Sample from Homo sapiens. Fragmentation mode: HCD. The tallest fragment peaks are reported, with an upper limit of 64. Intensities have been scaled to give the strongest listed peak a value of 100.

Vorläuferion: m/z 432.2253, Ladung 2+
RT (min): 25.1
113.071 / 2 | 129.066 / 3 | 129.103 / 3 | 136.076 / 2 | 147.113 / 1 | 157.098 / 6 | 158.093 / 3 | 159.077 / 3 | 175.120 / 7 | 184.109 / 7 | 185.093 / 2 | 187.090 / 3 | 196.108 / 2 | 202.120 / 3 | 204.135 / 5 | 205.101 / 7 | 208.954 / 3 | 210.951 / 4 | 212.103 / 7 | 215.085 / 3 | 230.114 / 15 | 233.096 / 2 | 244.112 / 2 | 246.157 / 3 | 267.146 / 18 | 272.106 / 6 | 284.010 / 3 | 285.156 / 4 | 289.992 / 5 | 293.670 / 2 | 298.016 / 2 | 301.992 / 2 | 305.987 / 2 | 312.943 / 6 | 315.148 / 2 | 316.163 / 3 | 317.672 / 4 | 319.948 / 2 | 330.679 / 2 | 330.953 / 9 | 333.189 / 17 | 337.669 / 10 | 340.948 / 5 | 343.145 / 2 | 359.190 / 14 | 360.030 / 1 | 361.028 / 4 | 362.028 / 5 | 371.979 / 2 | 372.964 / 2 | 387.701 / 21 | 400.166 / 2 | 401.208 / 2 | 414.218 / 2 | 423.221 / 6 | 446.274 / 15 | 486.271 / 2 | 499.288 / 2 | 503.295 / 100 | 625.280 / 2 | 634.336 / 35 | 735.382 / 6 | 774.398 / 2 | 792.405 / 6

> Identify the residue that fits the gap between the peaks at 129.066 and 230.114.
gap=101.048; residue=threonine (T); residue mass=101.048

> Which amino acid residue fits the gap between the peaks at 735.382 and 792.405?
Gap of 57.023 observed, consistent with residue mass 57.021 for glycine (G).

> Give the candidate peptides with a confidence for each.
{"AGTMGLSAR": 0.99}

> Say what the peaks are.
b2 (129.066) | y1-17 (158.093) | internal-GT (159.077) | y1 (175.120) | a3 (202.120) | internal-TM-28 (205.101) | b3-18 (212.103) | internal-TM-18 (215.085) | b3 (230.114) | internal-TM (233.096) | y2 (246.157) | y3-17 (316.163) | y6^2+ (317.672) | y3 (333.189) | b4-18 (343.145) | y7-18^2+ (359.190) | y8-18^2+ (387.701) | b5-18 (400.166) | parent-18^2+ (423.221) | y4 (446.274) | y5-17 (486.271) | y5 (503.295) | y6 (634.336) | y7 (735.382) | y8-18 (774.398) | y8 (792.405)

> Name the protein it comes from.
Protocadherin gamma-A1 (PCDHGA1, Q9Y5H4), residues 869 to 877; number of other genes with the same peptide: 21.